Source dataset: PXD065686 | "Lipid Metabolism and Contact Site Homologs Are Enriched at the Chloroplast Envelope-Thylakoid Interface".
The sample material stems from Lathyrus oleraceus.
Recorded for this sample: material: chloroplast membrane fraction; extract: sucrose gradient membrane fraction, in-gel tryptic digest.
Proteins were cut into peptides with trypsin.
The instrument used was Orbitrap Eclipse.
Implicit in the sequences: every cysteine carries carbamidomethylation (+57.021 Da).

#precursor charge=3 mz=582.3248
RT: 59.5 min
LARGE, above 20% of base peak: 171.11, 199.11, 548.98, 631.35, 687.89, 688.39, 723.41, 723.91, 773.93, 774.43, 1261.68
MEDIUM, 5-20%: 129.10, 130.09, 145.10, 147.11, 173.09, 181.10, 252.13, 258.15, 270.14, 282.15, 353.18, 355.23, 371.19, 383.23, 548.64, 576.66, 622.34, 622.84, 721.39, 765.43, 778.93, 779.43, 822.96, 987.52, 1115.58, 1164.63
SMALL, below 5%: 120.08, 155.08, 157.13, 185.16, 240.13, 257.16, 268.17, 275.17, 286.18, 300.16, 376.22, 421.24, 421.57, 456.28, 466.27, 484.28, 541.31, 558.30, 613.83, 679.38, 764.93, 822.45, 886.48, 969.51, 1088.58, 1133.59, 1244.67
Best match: TPTALPSSLRPTFTQK
ID confidence: 99%
Other possibilities: none
Calculated monoisotopic mass: 1743.9519 Da
Error: +0.4 ppm
Intensity explained: 90%
Cleavages seen: 10 of 15
Precursor neutral mass: 1743.953 Da
Peak assignments: 120.08 = immonium F, 129.10 = y(1)-H2O+, 130.09 = y(1)-NH3+, 145.10 = internal-TA-CO, 147.11 = y(1)+, 155.08 = internal-TA-H2O, 171.11 = a(2)+, 173.09 = internal-TA, 181.10 = b(2)-H2O+, 199.11 = b(2)+, 252.13 = internal-PTA-H2O, 257.16 = y(2)-H2O+, 258.15 = y(2)-NH3+, 268.17 = internal-TAL-H2O, 270.14 = internal-PTA, 275.17 = y(2)+, 282.15 = b(3)-H2O+, 286.18 = internal-TAL, 300.16 = b(3)+, 353.18 = b(4)-H2O+, 371.19 = b(4)+, 376.22 = y(3)+, 383.23 = internal-PTAL, 456.28 = a(5)+, 466.27 = b(5)-H2O+, 484.28 = b(5)+, 541.31 = internal-PSSLR, 548.64 = y(15)+++, 548.98 = y(15)+++ 13C, 576.66 = prec-NH3+++, 622.34 = y(11)-H2O++, 622.84 = y(11)-NH3++, 631.35 = y(11)++, 679.38 = y(12)-NH3++, 687.89 = y(12)++, 688.39 = y(12)++ 13C, 721.39 = y(6)+, 723.41 = y(13)++, 723.91 = y(13)++ 13C, 764.93 = y(14)-H2O++, 765.43 = y(14)-NH3++, 773.93 = y(14)++, 774.43 = y(14)++ 13C, 822.45 = y(15)++, 822.96 = y(15)++ 13C, 1164.63 = y(10)+, 1244.67 = y(11)-NH3+, 1261.68 = y(11)+